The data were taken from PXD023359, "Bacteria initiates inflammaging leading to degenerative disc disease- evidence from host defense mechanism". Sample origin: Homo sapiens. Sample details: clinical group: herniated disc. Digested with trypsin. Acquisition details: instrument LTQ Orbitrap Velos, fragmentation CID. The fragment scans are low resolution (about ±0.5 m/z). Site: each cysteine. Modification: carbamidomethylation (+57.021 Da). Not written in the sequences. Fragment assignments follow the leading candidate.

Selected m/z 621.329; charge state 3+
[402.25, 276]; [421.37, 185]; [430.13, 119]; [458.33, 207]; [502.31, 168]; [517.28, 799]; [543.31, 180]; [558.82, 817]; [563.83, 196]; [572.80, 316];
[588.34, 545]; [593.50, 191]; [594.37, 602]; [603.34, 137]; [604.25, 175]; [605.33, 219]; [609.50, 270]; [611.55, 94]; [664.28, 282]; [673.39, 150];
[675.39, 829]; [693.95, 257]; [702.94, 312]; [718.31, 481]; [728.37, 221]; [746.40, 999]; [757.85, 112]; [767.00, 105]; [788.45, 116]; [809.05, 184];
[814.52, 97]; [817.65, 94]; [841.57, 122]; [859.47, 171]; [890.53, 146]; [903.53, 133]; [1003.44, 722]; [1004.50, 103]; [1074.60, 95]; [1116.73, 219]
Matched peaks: y7 = 788.45 | y9 = 1003.44 | y9++ = 502.31 | y10 = 1116.73 | y10++ = 558.82 | y11++ = 594.37 | b5 = 675.39 | b6 = 746.40 | b7 = 859.47 | b9 = 1074.60 | b14++ = 809.05 | b6-H2O = 728.37 | b7-H2O = 841.57 | y9 isotope = 1004.50
Likeliest peptide: LEREFAIQSQITEAAR
Certainty: 90%
Alternatives: none
Modified residues: none | Intensity explained: 47% | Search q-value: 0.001 | From protein: FERM domain-containing protein 4A (FRMD4A, Q9P2Q2) | Protein positions: 465-480 | Taxon: Homo sapiens | Neutral mass: 1860.965 Da | Order taken from the database: L1-F5, Q8-S9, Q10-A14, A15-R16